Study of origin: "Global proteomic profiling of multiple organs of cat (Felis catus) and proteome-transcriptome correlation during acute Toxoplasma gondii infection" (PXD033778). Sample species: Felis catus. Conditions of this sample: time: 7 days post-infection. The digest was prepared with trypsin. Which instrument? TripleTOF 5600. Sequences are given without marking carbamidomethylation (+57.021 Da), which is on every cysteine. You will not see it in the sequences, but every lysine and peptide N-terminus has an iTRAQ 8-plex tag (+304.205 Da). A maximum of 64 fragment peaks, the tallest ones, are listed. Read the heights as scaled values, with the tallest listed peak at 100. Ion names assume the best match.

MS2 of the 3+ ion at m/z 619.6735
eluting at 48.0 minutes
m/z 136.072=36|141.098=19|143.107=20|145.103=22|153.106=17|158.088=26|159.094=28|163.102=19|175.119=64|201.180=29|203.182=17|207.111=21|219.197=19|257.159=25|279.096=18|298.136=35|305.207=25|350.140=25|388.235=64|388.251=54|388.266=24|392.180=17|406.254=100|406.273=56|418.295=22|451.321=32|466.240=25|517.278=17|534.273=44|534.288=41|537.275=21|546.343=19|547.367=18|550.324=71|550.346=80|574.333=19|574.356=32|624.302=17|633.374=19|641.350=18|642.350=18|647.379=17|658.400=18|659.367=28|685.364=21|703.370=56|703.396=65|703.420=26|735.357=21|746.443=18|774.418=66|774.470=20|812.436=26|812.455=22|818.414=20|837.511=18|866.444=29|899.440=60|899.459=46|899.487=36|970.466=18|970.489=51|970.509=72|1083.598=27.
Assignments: [(175.119, "y1"), (550.324, "y4"), (812.436, "y6"), (899.459, "y7"), (970.509, "y8"), (1083.598, "y9"), (406.254, "b1"), (574.356, "b3"), (703.396, "b4"), (774.418, "b5"), (257.159, "y2-NH3"), (392.180, "int. DYI")]
ID: TPAEALASFDYIVR (very high)
PTMs: only the fixed ones; Molecular formula: C78[13C]7H133N20[15N]O25; Monoisotopic mass: 1855.9987 Da; Precursor mass error: +0.0 ppm; Intensity explained: 29%; Bonds covered: 9 of 13; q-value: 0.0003; From protein: Prostaglandin E synthase 2 (PTGES2, A0ABI7YMH3); Protein's organism: Felis catus